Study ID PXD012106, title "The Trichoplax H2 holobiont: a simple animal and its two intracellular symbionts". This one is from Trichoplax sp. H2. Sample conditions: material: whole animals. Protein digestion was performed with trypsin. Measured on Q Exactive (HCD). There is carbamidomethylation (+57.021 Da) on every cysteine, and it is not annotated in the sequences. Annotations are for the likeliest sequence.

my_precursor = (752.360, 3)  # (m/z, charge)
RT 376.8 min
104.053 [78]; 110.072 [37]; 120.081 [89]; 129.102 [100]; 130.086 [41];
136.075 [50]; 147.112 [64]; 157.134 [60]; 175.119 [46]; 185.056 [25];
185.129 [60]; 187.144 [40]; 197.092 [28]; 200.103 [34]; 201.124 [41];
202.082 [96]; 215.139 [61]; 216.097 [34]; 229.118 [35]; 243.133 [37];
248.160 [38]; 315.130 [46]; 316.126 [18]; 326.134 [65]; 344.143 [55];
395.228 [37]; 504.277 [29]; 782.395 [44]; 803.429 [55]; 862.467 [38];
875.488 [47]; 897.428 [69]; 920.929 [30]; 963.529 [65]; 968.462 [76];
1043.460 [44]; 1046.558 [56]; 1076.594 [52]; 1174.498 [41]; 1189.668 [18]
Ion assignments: 104.05 [imm(M)], 120.08 [imm(F)], 129.10 [y1-H2O], 130.09 [y1-NH3], 147.11 [y1], 185.06 [b2-NH3], 202.08 [b2], 248.16 [y2], 316.13 [b3], 395.23 [y3], 782.40 [y7], 897.43 [y8], 920.93 [y16^2], 968.46 [y9], 1043.46 [b9], 1174.50 [b10]
First choice: SNNVDDRLEMLADTSAQFTK 0.99
Bonds covered: 11 of 19 | Source protein: Peroxiredoxin-5 (TRIADDRAFT_18263, B3RM02) | Location: 107-126